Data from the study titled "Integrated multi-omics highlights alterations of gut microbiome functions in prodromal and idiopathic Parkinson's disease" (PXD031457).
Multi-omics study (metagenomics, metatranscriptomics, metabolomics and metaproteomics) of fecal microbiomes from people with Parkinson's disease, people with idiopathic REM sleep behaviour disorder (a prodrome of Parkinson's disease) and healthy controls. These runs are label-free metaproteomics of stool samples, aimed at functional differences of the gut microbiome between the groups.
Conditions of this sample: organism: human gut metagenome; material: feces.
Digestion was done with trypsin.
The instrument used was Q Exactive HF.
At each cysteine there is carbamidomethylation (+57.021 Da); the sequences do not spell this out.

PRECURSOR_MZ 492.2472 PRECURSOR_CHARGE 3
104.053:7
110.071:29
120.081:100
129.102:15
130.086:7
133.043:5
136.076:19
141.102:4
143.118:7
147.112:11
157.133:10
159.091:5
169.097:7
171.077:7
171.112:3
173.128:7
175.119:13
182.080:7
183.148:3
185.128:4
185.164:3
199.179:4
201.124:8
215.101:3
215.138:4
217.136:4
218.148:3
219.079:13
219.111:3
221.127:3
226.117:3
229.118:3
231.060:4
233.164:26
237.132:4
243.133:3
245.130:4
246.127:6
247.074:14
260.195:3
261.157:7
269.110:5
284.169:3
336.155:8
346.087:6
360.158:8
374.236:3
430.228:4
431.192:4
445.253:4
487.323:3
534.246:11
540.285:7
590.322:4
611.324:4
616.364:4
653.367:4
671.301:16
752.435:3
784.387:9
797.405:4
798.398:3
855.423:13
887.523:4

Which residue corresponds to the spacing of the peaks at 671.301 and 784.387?
The match is leucine or isoleucine (L/I): gap 113.086, residue mass 113.084.

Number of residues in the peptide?
12 residues in total.

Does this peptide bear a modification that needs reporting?
No, none.

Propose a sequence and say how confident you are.
#1 FIDMLALHNMNR (99%)

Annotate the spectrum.
104.05 M immonium
110.07 H immonium
120.08 F immonium
157.13 internal LA-CO
175.12 y1
185.13 internal LA
201.12 internal ID-CO
217.14 internal ML-CO
219.08 internal DM-CO
229.12 internal ID
233.16 a2
245.13 internal ML
247.07 internal DM
261.16 b2
336.16 y5²⁺
360.16 internal IDM
431.19 internal DMLA
534.25 y4
671.30 y5
784.39 y6
855.42 y7